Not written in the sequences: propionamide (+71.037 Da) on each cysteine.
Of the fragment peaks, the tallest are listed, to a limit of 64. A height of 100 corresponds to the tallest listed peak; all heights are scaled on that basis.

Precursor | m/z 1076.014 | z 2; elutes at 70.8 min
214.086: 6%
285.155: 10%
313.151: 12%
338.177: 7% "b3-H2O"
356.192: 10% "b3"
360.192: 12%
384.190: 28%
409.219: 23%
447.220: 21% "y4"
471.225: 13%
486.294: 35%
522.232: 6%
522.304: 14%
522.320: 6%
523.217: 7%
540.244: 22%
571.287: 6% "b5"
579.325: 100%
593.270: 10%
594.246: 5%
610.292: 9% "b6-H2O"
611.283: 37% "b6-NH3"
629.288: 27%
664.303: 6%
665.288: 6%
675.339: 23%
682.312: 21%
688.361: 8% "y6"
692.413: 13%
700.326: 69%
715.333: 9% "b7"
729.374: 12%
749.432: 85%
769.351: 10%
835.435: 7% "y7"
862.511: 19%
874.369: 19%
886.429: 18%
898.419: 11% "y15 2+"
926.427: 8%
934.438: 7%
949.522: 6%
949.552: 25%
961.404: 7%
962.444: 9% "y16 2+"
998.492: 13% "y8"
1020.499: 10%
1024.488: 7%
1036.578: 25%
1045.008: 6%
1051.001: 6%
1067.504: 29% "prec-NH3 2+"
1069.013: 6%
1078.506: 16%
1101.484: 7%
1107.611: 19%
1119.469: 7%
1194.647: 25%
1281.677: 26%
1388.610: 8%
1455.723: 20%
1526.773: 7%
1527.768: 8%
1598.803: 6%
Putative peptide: NLQQSGSFQYYFLQGNEK
P(correct): 0.90
Alternatives: none found
Modified residues: none
Matched intensity: 16%
Backbone bonds with an ion: 8 of 17
Protein's organism: Homo sapiens
Observed mass: 2150.013 Da
Specificity: one end was not made by the enzyme
Residues the ladder does not order: N1-L2, Q4-S5, G6-S7, F8-Y10, L13-Q14, G15-K18

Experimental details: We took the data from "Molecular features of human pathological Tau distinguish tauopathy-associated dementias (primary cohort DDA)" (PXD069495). Sample source (organism): Homo sapiens. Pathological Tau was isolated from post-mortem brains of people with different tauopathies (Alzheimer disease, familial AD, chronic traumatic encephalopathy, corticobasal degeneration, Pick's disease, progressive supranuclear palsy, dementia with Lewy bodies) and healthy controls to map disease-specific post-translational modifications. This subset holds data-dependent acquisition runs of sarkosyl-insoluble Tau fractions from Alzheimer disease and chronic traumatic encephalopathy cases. Recorded for this sample: material: cerebral cortex; clinical group: Alzheimer disease; extract: sarkosyl-insoluble fraction. Peptides were generated by digestion with trypsin. The instrument used was timsTOF Pro.